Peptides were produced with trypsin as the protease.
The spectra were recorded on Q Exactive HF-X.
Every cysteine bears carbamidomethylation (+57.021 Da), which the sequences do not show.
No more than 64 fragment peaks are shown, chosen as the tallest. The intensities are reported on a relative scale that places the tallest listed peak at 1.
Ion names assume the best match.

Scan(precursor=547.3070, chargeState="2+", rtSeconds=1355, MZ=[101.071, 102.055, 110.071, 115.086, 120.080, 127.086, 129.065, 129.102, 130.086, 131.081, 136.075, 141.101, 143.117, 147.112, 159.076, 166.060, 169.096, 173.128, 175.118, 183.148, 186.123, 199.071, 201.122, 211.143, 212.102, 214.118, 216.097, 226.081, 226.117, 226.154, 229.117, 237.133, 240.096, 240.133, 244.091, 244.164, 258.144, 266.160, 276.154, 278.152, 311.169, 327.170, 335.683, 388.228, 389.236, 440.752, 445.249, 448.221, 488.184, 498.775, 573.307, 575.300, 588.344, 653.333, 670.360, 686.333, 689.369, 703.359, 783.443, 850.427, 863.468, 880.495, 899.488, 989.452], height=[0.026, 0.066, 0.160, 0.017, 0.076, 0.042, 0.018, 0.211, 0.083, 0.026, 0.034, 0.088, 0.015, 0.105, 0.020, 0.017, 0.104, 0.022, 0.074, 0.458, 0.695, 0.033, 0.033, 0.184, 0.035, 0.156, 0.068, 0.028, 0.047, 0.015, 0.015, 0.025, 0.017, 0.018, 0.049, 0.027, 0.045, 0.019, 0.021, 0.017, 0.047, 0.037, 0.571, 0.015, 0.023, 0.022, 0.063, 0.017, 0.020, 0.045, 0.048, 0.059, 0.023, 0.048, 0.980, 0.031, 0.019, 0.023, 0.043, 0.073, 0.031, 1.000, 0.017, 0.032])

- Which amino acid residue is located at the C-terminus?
  Arginine, symbol R.

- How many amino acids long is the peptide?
  The peptide is 10 residues long.

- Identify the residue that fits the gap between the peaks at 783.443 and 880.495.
  A residue mass of 97.053, that of proline (P), matches the observed gap of 97.052.

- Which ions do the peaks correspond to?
  175.12 → y1 +R
445.25 → y4 +AQA
573.31 → y5 +Q
670.36 → y6 +P
335.68 → y6 2+
783.44 → y7 +I
880.50 → y8 +P
440.75 → y8 2+
214.12 → b2 +NV
311.17 → b3 +P
653.33 → y6-NH3
327.17 → y6-NH3 2+
863.47 → y8-NH3
186.12 → a2
183.15 → int PI-CO
211.14 → int PI
226.12 → int PQ
101.07 → Q immonium

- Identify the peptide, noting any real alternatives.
  NVPIPQAQAR 0.99

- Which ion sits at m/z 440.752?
  m/z 440.752 is y8 2+: the last 8 residues (PIPQAQAR), charge 2+.

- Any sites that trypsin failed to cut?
  None were missed.

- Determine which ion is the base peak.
  The signal at m/z 880.495 is annotated y8: the last 8 residues (PIPQAQAR), charge 1+.